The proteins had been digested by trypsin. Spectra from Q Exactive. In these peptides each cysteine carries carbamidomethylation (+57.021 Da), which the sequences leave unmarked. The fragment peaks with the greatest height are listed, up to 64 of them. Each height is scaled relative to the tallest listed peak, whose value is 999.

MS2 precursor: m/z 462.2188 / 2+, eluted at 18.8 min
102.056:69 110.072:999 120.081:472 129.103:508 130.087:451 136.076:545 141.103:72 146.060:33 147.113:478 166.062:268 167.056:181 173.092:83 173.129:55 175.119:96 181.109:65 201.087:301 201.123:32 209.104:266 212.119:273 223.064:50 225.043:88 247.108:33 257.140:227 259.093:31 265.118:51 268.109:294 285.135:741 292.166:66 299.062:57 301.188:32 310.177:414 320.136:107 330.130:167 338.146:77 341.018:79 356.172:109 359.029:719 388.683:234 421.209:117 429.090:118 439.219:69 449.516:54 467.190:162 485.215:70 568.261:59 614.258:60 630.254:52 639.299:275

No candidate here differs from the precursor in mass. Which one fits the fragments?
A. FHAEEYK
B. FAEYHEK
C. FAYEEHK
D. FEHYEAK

The answer is A.

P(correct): 99%
Annotation:
- 147.113: y1
- 310.177: y2
- 439.219: y3
- 568.261: y4
- 639.299: y5
- 388.683: y6++
- 285.135: b2
- 356.172: b3
- 485.215: b4
- 614.258: b5
- 129.103: y1-H2O
- 130.087: y1-NH3
- 292.166: y2-H2O
- 421.209: y3-H2O
- 257.140: a2
- 173.092: int AE-CO
- 181.109: int HA-CO
- 201.087: int AE
- 209.104: int HA
- 259.093: int EE
- 320.136: int HAE-H2O
- 330.130: int AEE
- 338.146: int HAE
- 467.190: int HAEE
- 102.056: imm E
- 110.072: imm H
- 120.081: imm F
- 136.076: imm Y